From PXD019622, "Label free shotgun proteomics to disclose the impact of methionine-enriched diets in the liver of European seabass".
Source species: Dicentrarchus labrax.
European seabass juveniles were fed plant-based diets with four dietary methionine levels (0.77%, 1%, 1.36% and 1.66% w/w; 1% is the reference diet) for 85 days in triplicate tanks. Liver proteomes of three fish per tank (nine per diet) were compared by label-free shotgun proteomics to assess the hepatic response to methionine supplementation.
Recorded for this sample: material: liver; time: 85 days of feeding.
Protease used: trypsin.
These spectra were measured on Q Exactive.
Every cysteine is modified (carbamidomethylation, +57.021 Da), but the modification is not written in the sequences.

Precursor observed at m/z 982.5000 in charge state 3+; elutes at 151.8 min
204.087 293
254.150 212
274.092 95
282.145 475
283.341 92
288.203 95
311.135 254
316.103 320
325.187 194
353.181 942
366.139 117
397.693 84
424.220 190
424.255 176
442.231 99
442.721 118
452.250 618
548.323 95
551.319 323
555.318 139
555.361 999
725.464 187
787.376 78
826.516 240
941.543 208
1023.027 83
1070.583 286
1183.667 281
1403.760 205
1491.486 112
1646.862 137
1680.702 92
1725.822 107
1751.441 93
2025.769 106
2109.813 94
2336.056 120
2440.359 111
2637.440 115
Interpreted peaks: 555.361 (y5), 353.181 (b4), 452.250 (b5), 282.145 (b3), 551.319 (b6), 1070.583 (y10), 1183.667 (y11), 826.516 (y8), 254.150 (a3), 941.543 (y9), 1403.760 (y13), 325.187 (a4), 725.464 (y7), 424.255 (a5), 288.203 (y2)
Interpretation: (-17.03)-QAVAVVSEGLESFGGQGYIEDTGLPGLLR (prob. 0.90)
Formula: C131H205N33O44
Monoisotopic mass: 2944.4818 Da
Precursor mass error: -1.2 ppm
Cleavages seen: 12 of 28
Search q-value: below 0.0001
Order taken from the database: Q1-V3, S7-Q16, G17-Y18, G23-L24, P25-L27, L28-R29